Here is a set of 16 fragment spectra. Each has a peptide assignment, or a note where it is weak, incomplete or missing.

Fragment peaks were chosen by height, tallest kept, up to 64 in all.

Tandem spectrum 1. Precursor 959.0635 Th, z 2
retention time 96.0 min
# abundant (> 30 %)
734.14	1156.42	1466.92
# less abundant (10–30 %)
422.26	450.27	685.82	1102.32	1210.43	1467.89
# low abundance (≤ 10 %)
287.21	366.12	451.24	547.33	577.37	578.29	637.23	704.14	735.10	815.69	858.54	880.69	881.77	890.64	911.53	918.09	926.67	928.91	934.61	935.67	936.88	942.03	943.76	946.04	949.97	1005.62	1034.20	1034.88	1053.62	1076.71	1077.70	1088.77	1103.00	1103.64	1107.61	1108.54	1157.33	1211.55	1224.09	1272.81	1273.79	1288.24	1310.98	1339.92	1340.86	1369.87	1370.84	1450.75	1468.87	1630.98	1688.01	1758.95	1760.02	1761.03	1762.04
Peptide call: [TMT6plex]-GYPPPVAAK[TMT6plex]PTFGR at M+1 (confidence 99%)
Peak labels: 287.21 -> b1 | 422.26 -> a2 | 450.27 -> b2 | 451.24 -> b2 iso1 | 547.33 -> b3 | 577.37 -> y5 | 578.29 -> y5 iso1 | 637.23 -> y10^2 | 685.82 -> y11^2 | 734.14 -> y12^2 | 815.69 -> y13^2 | 911.53 -> b7 | 934.61 -> y6 | 935.67 -> y6 iso1 | 1005.62 -> y7 | 1076.71 -> y8 | 1077.70 -> y8 iso1 | 1272.81 -> y10 | 1273.79 -> y10 iso1 | 1339.92 -> b9 | 1340.86 -> b9 iso1 | 1369.87 -> y11 | 1370.84 -> y11 iso1 | 1466.92 -> y12 | 1467.89 -> y12 iso1

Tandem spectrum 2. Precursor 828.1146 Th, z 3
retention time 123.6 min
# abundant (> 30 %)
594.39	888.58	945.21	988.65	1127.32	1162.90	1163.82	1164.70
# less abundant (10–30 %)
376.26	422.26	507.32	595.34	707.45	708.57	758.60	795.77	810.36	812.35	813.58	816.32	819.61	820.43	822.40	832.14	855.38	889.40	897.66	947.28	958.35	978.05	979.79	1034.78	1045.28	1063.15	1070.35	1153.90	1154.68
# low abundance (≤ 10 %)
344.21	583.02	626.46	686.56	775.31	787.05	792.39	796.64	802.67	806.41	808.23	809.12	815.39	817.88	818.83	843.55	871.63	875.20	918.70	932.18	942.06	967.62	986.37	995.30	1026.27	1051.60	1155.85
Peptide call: [TMT6plex]-NAGTNRPQLSSC[Carbamidomethyl]FLLSMK[TMT6plex] (confidence 99%)
Peak labels: 344.21 -> b1 | 376.26 -> y1 | 422.26 -> b6^2 | 507.32 -> y2 | 594.39 -> y3 | 595.34 -> y3 iso1 | 707.45 -> y4 | 708.57 -> y4 iso1 | 758.60 -> b12^2 | 820.43 -> y5 or y12^2 | 822.40 -> precursor-18^3 | 832.14 -> b13^2 | 843.55 -> b6 | 888.58 -> b14^2 | 945.21 -> b15^2 | 967.62 -> y6 | 988.65 -> b16^2 | 1034.78 -> y16^2 | 1070.35 -> y17^2

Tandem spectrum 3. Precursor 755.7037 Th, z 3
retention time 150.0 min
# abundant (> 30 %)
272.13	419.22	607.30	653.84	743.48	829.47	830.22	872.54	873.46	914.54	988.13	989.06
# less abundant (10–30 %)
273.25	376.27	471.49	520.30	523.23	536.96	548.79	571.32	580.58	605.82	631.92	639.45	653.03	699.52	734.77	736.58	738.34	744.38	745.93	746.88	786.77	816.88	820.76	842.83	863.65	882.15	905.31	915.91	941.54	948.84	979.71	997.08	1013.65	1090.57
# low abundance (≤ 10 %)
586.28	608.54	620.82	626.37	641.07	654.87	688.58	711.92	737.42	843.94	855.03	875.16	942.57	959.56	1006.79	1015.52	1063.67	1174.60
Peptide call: [TMT6plex]-DLDDALSMC[Carbamidomethyl]FLFSTFPR at M+1 (confidence 99%)
Peak labels: 272.13 -> y2 | 419.22 -> y3 | 520.30 -> y4 | 607.30 -> y5 | 699.52 -> b10^2 | 829.47 -> b12^2 | 872.54 -> b6 | 873.46 -> b6 iso1 | 914.54 -> b14-18^2 | 959.56 -> b7 | 988.13 -> b15-18^2 | 997.08 -> b15^2 | 1090.57 -> b8 | 1174.60 -> y9

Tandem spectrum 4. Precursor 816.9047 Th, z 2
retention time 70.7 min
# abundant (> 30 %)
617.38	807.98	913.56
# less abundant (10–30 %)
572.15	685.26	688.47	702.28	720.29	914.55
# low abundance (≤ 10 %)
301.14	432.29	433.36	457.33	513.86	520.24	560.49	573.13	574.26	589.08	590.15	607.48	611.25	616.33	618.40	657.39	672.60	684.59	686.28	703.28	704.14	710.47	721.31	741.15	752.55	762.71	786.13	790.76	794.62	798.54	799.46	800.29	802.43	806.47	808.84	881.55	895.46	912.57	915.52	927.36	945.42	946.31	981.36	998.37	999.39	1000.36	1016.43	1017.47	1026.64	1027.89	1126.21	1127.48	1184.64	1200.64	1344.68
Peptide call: QC[Carbamidomethyl]C[Carbamidomethyl]GTLPQAPSGK[TMT6plex] (confidence 99%)
Peak labels: 433.36 -> y2 | 457.33 -> y7^2 | 513.86 -> y8^2 | 589.08 -> b5-18 | 590.15 -> b5-17 | 617.38 -> y4 | 618.40 -> y4 iso1 | 688.47 -> y5 | 702.28 -> b6-18 | 720.29 -> b6 | 721.31 -> b6 iso1 | 798.54 -> y6-18 | 807.98 -> precursor-18^2 | 895.46 -> y7-18 | 913.56 -> y7 | 914.55 -> y7 iso1 | 927.36 -> b8-18 | 945.42 -> b8 | 946.31 -> b8 iso1 | 998.37 -> b9-18 | 999.39 -> b9-17 | 1000.36 -> b9-17 iso1 | 1016.43 -> b9 | 1017.47 -> b9 iso1 | 1026.64 -> y8 | 1184.64 -> y10 | 1344.68 -> y11

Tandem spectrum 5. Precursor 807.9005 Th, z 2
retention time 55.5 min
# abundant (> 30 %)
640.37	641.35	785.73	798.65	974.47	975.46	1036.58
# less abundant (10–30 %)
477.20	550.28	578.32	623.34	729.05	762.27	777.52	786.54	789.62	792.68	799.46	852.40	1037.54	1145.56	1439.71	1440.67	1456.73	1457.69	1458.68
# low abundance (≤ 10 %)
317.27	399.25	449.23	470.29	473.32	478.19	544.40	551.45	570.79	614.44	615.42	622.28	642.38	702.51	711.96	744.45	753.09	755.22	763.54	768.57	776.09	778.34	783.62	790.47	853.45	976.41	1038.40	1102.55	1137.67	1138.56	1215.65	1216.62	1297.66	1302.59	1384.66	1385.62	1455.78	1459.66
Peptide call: [TMT6plex]-SC[Carbamidomethyl]TPSPDQISHR at M+1 (confidence 99%)
Peak labels: 317.27 -> b1 | 399.25 -> y3 | 449.23 -> a2 | 470.29 -> y8^2 | 477.20 -> b2 | 550.28 -> a3 | 578.32 -> b3 | 622.28 -> y5-18 | 623.34 -> y5-17 | 640.37 -> y5 | 641.35 -> y5 iso1 | 744.45 -> b5-18 | 762.27 -> b5 | 798.65 -> precursor-18^2 | 852.40 -> y7 | 853.45 -> y7 iso1 | 974.47 -> b7 | 975.46 -> b7 iso1 | 1036.58 -> y9 | 1037.54 -> y9 iso1 | 1102.55 -> b8 | 1137.67 -> y10 | 1215.65 -> b9 | 1297.66 -> y11 | 1302.59 -> b10 | 1439.71 -> b11

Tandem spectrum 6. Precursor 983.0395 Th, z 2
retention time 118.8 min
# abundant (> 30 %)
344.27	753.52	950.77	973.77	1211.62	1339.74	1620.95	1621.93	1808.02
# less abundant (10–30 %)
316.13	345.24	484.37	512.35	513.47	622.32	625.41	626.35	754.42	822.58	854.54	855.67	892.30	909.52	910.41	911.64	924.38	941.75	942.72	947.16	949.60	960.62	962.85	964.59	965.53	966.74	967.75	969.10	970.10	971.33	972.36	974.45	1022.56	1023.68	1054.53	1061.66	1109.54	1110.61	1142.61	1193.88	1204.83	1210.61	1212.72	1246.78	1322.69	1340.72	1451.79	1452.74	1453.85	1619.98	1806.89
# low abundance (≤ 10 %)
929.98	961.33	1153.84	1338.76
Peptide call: [TMT6plex]-NPALQTSLSSLSSSVSR at M+2 (confidence 99%)
Peak labels: 316.13 -> a1 | 344.27 -> b1 | 484.37 -> a3 | 512.35 -> b3 | 622.32 -> y6 | 625.41 -> b4 | 753.52 -> b5 | 754.42 -> b5 iso1 | 822.58 -> y8 | 854.54 -> b6 | 909.52 -> y9 | 1022.56 -> y10 | 1054.53 -> b8 | 1109.54 -> y11 | 1210.61 -> y12 or b10-18 | 1211.62 -> b10-17 | 1212.72 -> b10-17 iso1 | 1338.76 -> y13 | 1451.79 -> y14 | 1619.98 -> y16

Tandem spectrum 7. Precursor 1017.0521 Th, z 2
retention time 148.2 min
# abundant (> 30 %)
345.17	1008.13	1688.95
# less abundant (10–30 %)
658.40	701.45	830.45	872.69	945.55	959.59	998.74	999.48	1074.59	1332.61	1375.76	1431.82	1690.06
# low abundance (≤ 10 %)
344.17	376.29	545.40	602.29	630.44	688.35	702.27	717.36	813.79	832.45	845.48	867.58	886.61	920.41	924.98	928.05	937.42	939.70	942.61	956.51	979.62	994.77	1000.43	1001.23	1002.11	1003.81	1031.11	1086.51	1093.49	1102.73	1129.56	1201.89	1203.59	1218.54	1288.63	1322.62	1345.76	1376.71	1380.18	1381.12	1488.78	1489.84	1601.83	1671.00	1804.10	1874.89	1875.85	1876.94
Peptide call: [TMT6plex]-N[Deamidated]SLISSLEEEVSILNR (confidence 98%)
Peak labels: 345.17 -> b1 | 545.40 -> b3 | 602.29 -> y5 | 630.44 -> a4 | 658.40 -> b4 | 688.35 -> y12^2 | 701.45 -> y6 | 702.27 -> y6 iso1 | 717.36 -> a5 | 830.45 -> y7 | 832.45 -> b6 | 942.61 -> y8-17 | 945.55 -> b7 | 959.59 -> y8 | 1008.13 -> precursor-18^2 | 1074.59 -> b8 | 1203.59 -> b9 | 1288.63 -> y11 | 1332.61 -> b10 | 1375.76 -> y12 | 1376.71 -> y12 iso1 | 1431.82 -> b11 | 1488.78 -> y13 | 1489.84 -> y13 iso1 | 1601.83 -> y14 | 1671.00 -> y15-18 | 1688.95 -> y15 | 1690.06 -> y15 iso1

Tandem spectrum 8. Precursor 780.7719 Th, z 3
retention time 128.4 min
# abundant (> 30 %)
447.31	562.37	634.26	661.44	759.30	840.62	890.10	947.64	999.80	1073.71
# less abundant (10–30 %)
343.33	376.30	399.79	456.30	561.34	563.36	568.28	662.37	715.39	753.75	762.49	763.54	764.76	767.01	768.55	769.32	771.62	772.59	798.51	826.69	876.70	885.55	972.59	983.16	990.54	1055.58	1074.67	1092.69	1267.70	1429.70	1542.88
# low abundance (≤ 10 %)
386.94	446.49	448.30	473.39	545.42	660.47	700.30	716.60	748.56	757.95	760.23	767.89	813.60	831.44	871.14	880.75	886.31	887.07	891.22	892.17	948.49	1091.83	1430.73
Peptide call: [TMT6plex]-LPQFGISTPGSDLHVN[Deamidated]AK[TMT6plex] (confidence 99%)
Peak labels: 343.33 -> b1 | 376.30 -> y1 | 386.94 -> b5^2 | 399.79 -> y5^2 | 447.31 -> y2 | 448.30 -> y2 iso1 | 456.30 -> y6^2 | 545.42 -> y3-17 | 562.37 -> y3 | 563.36 -> y3 iso1 | 568.28 -> b3 | 634.26 -> y10^2 | 661.44 -> y4 | 662.37 -> y4 iso1 | 715.39 -> b4 or b12^2 | 798.51 -> y5 | 813.60 -> y14^2 | 831.44 -> b14-18^2 | 840.62 -> b14^2 | 885.55 -> b6 | 890.10 -> b15^2 | 947.64 -> b16^2 | 972.59 -> b7 | 983.16 -> b17^2 | 990.54 -> y17-18^2 | 999.80 -> y17^2 | 1055.58 -> b8-18 | 1073.71 -> b8 | 1074.67 -> b8 iso1 | 1267.70 -> y10 | 1429.70 -> b12 | 1430.73 -> b12 iso1 | 1542.88 -> b13

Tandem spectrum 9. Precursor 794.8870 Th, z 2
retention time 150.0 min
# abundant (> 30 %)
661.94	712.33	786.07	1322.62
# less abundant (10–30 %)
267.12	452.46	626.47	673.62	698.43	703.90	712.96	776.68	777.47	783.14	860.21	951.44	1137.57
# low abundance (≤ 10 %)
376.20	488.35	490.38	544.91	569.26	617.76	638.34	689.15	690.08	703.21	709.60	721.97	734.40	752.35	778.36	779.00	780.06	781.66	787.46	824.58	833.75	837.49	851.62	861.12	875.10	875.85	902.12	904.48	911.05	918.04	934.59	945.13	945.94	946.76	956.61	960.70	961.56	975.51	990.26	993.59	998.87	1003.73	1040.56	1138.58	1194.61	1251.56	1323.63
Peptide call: [TMT6plex]-LFSMENWGGATF (confidence 99%)
Peak labels: 267.12 -> y2 | 490.38 -> b2 | 638.34 -> y6 | 734.40 -> y7-18 | 752.35 -> y7 | 786.07 -> precursor-18^2 | 837.49 -> b5 | 934.59 -> b6-17 | 951.44 -> b6 | 1137.57 -> b7 | 1138.58 -> b7 iso1 | 1194.61 -> b8 | 1251.56 -> b9 | 1322.62 -> b10 | 1323.63 -> b10 iso1

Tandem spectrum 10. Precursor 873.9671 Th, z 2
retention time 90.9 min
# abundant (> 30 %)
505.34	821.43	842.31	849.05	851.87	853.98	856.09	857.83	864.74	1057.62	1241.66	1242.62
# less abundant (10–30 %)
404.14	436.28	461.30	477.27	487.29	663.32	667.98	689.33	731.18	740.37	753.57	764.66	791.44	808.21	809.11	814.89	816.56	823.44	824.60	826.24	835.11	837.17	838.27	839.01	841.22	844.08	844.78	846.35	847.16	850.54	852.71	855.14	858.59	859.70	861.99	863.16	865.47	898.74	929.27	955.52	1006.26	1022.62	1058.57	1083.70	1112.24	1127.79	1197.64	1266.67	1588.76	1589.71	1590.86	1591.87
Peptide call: [TMT6plex]-SSTPSPSPLNLSSSR at M+1 (confidence 70%)
Peak labels: 404.14 -> b2 | 436.28 -> y4 | 477.27 -> a3 | 487.29 -> b3-18 | 505.34 -> b3 | 663.32 -> y6 | 689.33 -> b5 | 864.74 -> precursor-18^2 | 1057.62 -> y10 | 1058.57 -> y10 iso1 | 1083.70 -> b9 | 1197.64 -> b10 | 1241.66 -> y12 | 1242.62 -> y12 iso1

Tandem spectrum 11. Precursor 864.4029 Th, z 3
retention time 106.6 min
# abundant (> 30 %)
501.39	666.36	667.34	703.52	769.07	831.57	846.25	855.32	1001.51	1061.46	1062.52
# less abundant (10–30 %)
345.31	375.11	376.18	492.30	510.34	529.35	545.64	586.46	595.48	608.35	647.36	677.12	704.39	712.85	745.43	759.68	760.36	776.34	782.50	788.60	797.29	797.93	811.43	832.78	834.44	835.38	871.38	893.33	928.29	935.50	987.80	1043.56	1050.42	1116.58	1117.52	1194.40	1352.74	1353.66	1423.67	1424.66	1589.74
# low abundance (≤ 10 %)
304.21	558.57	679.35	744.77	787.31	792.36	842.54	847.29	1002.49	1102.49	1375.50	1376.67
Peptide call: [TMT6plex]-WISENQDSADVDPQEHSFTR at M+1 (confidence 99%)
Peak labels: 492.30 -> y4-18 | 501.39 -> a2 | 510.34 -> y4 | 529.35 -> b2 | 608.35 -> y10^2 | 647.36 -> y5 | 679.35 -> b10-18^2 | 744.77 -> y13^2 | 745.43 -> b4 | 776.34 -> y6 | 842.54 -> b5-17 | 987.80 -> y17^2 or b6 | 1001.51 -> y8 | 1002.49 -> y8 iso1 | 1102.49 -> b7 | 1116.58 -> y9 | 1375.50 -> b10 | 1376.67 -> b10 iso1 | 1589.74 -> b12

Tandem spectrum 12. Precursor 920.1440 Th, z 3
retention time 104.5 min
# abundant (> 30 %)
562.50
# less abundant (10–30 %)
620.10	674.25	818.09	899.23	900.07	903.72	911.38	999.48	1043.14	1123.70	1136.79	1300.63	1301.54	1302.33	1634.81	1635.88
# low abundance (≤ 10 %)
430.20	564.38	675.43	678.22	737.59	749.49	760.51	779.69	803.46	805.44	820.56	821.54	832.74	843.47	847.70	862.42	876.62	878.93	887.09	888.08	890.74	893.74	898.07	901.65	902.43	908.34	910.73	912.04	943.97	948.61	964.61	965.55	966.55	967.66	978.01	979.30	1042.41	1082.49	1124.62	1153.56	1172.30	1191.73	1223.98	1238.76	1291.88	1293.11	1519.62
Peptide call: [TMT6plex]-AEEDEDK[TMT6plex]EDDFRAPLYK[TMT6plex] at M+1 (confidence 99%)
Peak labels: 430.20 -> b2 | 562.50 -> y7^2 | 620.10 -> y8^2 | 674.25 -> b4 | 675.43 -> b4 iso1 | 749.49 -> y4 | 760.51 -> b9^2 | 803.46 -> b5 or y5-17 | 818.09 -> b10^2 | 820.56 -> y5 | 978.01 -> y12^2 | 1042.41 -> y13^2 | 1123.70 -> y7 | 1124.62 -> y7 iso1 | 1191.73 -> b16^2 | 1238.76 -> y8 | 1519.62 -> b9 | 1634.81 -> b10 | 1635.88 -> b10 iso1

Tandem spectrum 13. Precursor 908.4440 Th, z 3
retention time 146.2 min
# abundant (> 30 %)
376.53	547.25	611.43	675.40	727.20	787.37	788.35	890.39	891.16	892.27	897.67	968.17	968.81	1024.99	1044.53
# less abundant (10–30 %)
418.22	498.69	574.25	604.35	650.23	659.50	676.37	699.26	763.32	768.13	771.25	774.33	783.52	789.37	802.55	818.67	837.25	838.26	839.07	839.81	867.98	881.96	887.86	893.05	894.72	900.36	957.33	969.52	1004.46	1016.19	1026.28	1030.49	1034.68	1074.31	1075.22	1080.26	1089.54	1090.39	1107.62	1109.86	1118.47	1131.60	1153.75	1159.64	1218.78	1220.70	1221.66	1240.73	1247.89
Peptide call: [TMT6plex]-DFSALESQLQDTQ[Deamidated]ELLQEENR (confidence 35%) or [TMT6plex]-DFSALESQLQ[Deamidated]DTQELLQEENR (confidence 30%) or [TMT6plex]-DFSALESQ[Deamidated]LQDTQELLQEENR (confidence 25%)
The doubt is over which residue is modified.
Peak labels under the best match: 418.22 -> y3 | 547.25 -> y4 | 650.23 -> b4 | 675.40 -> y5 | 676.37 -> y5 iso1 | 763.32 -> b5 | 892.27 -> b6 | 968.81 -> b15^2 | 1016.19 -> b16-18^2 | 1024.99 -> b16^2 | 1030.49 -> y8 | 1080.26 -> b17-18^2 | 1089.54 -> b8-18 or b17^2 | 1107.62 -> b8 | 1153.75 -> b18^2 | 1159.64 -> y9 | 1220.70 -> b9 | 1221.66 -> b9 iso1

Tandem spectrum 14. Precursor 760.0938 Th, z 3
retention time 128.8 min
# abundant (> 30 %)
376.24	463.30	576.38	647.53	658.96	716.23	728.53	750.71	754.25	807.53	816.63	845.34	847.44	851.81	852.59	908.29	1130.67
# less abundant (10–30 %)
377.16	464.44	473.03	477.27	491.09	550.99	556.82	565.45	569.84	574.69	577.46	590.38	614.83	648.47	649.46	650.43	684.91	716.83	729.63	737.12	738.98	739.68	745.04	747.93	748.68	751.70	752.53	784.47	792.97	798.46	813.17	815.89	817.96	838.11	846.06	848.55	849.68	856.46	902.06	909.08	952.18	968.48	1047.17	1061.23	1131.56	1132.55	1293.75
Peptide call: [TMT6plex]-IIQITC[Carbamidomethyl]GDYHSLALSK[TMT6plex] at M+1 (confidence 99%)
Peak labels: 376.24 -> y1 | 377.16 -> y1 iso1 | 463.30 -> y2 | 464.44 -> y2 iso1 | 556.82 -> b8-18^2 | 574.69 -> y8^2 | 576.38 -> y3 | 577.46 -> y3 iso1 | 647.53 -> y4 or b9^2 | 716.23 -> b10^2 | 798.46 -> b5 | 815.89 -> b12^2 | 847.44 -> y6 or y13^2 | 851.81 -> b13^2 | 908.29 -> b14^2 | 968.48 -> y15^2 | 1130.67 -> b8 | 1131.56 -> b8 iso1 | 1293.75 -> b9

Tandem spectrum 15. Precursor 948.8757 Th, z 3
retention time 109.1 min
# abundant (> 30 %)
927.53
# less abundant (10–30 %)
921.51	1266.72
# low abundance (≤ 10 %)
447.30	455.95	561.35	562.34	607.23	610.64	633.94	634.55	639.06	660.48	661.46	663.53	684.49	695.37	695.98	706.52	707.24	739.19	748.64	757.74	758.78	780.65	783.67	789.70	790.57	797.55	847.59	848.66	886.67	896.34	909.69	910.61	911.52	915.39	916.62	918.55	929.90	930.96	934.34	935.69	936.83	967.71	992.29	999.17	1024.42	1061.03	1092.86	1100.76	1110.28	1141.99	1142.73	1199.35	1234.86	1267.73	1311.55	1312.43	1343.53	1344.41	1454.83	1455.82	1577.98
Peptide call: [TMT6plex]-M[Oxidation]K[TMT6plex]LPQFGISTPGSDLHVNAK[TMT6plex] at M+1 (confidence 99%)
Peak labels: 561.35 -> y3 | 562.34 -> y3 iso1 | 633.94 -> y10^2 | 639.06 -> b7^2 | 660.48 -> y4 | 661.46 -> y4 iso1 | 684.49 -> y11^2 | 706.52 -> a2 | 789.70 -> b10^2 | 797.55 -> y5 | 847.59 -> b3 | 848.66 -> b3 iso1 | 910.61 -> y6 | 911.52 -> y6 iso1 | 927.53 -> b4-17 | 967.71 -> b14^2 | 999.17 -> y17^2 | 1092.86 -> b16^2 | 1266.72 -> y10 | 1267.73 -> y10 iso1 | 1454.83 -> y12 | 1455.82 -> y12 iso1 | 1577.98 -> b10

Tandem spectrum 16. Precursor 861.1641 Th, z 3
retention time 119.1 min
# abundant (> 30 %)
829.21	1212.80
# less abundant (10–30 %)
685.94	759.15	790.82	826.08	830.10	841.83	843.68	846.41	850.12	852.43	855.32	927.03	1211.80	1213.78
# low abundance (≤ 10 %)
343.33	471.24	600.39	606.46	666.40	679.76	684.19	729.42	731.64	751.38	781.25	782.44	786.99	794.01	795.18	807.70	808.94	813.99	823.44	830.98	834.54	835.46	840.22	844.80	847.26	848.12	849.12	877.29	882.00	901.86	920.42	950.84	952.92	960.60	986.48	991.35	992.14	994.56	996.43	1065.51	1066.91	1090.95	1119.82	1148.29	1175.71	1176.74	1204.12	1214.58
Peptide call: [TMT6plex]-GPLLASLSGSTRPPPIEASSGK[TMT6plex] at M+1 (confidence 35%)
Peak labels: 782.44 -> b14^2 | 920.42 -> y7 | 1211.80 -> y10

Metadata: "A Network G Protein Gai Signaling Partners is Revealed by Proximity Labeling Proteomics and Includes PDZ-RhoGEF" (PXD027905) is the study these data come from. Taxonomy: Homo sapiens. Proteolytic enzyme: trypsin. MS2 spectra: CID, acquired on Orbitrap Fusion. Fragment m/z values are accurate only to about 0.5.